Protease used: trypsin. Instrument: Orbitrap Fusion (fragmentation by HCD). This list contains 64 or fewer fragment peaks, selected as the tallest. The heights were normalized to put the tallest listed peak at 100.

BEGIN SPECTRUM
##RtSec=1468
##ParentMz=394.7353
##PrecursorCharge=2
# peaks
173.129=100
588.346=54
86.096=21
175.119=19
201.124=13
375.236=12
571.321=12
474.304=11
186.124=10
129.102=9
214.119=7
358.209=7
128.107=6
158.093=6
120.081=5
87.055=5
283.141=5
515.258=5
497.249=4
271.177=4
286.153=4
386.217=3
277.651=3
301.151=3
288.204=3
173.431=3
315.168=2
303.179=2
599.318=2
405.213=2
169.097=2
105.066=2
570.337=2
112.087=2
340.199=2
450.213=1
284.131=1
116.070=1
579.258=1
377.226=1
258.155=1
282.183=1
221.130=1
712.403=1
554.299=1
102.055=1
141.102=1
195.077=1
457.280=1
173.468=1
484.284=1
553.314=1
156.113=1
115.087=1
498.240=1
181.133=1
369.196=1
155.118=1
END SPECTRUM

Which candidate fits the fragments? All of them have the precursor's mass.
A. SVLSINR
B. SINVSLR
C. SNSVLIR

B = SINVSLR. The counts of b and y ions that match are 1 for A, 7 for B and 2 for C.

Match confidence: very strong
Assigned peaks:
imm L/I	86.096
imm N	87.055
imm R-NH3	112.087
y1-NH3	158.093
a2	173.129
y1	175.119
int(NV-CO)	186.124
b2	201.124
int(NV)	214.119
y2-NH3	271.177
int(NVS-H2O)	283.141
y2	288.204
int(NVS)	301.151
b3	315.168
y3-NH3	358.209
y3	375.236
y4-NH3	457.280
y4	474.304
y5-H2O	570.337
y5-NH3	571.321
y5	588.346